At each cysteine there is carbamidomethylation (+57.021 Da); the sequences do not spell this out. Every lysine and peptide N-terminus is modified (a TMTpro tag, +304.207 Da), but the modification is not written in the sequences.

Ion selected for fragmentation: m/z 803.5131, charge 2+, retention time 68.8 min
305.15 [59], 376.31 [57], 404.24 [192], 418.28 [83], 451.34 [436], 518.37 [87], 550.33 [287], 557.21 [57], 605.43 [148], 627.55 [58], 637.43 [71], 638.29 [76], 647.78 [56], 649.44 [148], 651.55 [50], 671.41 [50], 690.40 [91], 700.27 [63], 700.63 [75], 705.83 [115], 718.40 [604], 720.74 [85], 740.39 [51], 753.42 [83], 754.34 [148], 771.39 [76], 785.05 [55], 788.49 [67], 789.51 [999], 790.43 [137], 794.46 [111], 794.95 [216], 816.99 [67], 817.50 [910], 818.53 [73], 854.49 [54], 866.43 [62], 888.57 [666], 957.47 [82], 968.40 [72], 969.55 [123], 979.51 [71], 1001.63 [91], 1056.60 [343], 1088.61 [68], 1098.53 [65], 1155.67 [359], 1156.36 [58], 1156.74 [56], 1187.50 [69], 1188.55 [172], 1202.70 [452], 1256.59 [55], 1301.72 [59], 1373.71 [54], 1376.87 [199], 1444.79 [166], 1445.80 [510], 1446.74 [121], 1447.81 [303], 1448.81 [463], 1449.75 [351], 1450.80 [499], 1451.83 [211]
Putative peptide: VNSIAPAVVK
Probability: 99%
Formula: C61[13C]14H130N14[15N]4O19 | Precursor error: +0.4 ppm | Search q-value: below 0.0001 | Protein's organism: Streptomyces formicae
Peak labels:
305.15 [59] "?", 376.31 [57] "a1", 404.24 [192] "b1", 418.28 [83] "?", 451.34 [436] "y1", 518.37 [87] "b2", 550.33 [287] "y2", 557.21 [57] "?", 605.43 [148] "b3", 627.55 [58] "?", 637.43 [71] "?", 638.29 [76] "?", 647.78 [56] "?", 649.44 [148] "y3", 651.55 [50] "?", 671.41 [50] "?", 690.40 [91] "a4", 700.27 [63] "b4-18", 700.63 [75] "?", 705.83 [115] "?", 718.40 [604] "b4", 720.74 [85] "?", 740.39 [51] "?", 753.42 [83] "?", 754.34 [148] "?", 771.39 [76] "b5-18", 785.05 [55] "?", 788.49 [67] "?", 789.51 [999] "b5", 790.43 [137] "b5+i", 794.46 [111] "parent-18(2+)", 794.95 [216] "?", 816.99 [67] "?", 817.50 [910] "y5", 818.53 [73] "y5+i", 854.49 [54] "?", 866.43 [62] "?", 888.57 [666] "y6", 957.47 [82] "b7", 968.40 [72] "?", 969.55 [123] "?", 979.51 [71] "?", 1001.63 [91] "y7", 1056.60 [343] "b8", 1088.61 [68] "y8", 1098.53 [65] "?", 1155.67 [359] "b9", 1156.36 [58] "?", 1156.74 [56] "?", 1187.50 [69] "?", 1188.55 [172] "?", 1202.70 [452] "y9", 1256.59 [55] "?", 1301.72 [59] "?", 1373.71 [54] "?", 1376.87 [199] "?", 1444.79 [166] "?", 1445.80 [510] "?", 1446.74 [121] "?", 1447.81 [303] "?", 1448.81 [463] "?", 1449.75 [351] "?", 1450.80 [499] "?", 1451.83 [211] "?"

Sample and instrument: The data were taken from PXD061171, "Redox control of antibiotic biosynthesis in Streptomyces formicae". Species: Streptomyces formicae. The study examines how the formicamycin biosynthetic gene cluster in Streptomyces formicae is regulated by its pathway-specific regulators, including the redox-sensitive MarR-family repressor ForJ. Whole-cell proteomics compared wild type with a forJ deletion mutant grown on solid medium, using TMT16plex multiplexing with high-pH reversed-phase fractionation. Recorded for this sample: material: whole-cell biomass; medium: SFM agar; time: 5 days growth. The digesting enzyme was trypsin. Tandem mass spectra were obtained on Orbitrap Eclipse by means of CID fragmentation. Expect fragment mass errors of up to 0.5 m/z.